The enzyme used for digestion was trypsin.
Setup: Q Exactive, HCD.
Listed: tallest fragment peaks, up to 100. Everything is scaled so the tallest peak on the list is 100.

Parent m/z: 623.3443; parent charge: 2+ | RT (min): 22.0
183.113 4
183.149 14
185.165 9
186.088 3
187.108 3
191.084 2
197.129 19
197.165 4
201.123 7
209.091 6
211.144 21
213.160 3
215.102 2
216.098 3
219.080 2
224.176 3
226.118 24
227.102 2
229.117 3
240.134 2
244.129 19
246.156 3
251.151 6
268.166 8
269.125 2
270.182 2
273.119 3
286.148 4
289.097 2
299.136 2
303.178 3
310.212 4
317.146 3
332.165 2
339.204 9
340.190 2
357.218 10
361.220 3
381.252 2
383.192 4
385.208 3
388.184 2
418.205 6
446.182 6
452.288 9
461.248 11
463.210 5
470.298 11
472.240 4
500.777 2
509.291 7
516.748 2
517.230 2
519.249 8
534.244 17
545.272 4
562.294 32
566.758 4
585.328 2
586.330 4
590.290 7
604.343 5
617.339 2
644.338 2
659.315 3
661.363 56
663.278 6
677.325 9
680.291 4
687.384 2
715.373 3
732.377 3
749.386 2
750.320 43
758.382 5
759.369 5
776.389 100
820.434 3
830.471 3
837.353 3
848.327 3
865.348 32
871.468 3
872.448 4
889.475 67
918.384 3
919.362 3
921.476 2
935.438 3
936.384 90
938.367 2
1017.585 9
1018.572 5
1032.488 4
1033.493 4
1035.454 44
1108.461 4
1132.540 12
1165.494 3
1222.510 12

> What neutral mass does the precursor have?
Using (m/z − 1.00728) × 2, the mass is 1244.674 Da.

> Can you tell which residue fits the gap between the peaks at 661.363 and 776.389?
For a gap of 115.026, the match is aspartate (D), with residue mass 115.027.

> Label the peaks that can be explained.
246.156	y2
461.248	y4
562.294	y5
661.363	y6
776.389	y7
889.475	y8
1017.585	y9
509.291	y9++
229.117	b2
357.218	b3
470.298	b4
585.328	b5
500.777	b9++
545.272	y5-NH3
644.338	y6-NH3
758.382	y7-H2O
759.369	y7-NH3
871.468	y8-H2O
872.448	y8-NH3
339.204	b3-H2O
340.190	b3-NH3
452.288	b4-H2O
201.123	a2
299.136	TSQ-H2O internal
317.146	TSQ internal
388.184	TSQA internal
472.240	DKLD internal

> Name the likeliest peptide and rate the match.
IDKLDVTSQAR
Conf.: confident, 99%
Apparently also in the isolation window: VLGQLHGGPSSC(cam)SATGADR, charge 3, m/z 623.97; its peaks: b2 213.160, b3 270.182, y4 418.205, y6 590.290, y7 677.325, y8 837.353, y12 1165.494, y13 1222.510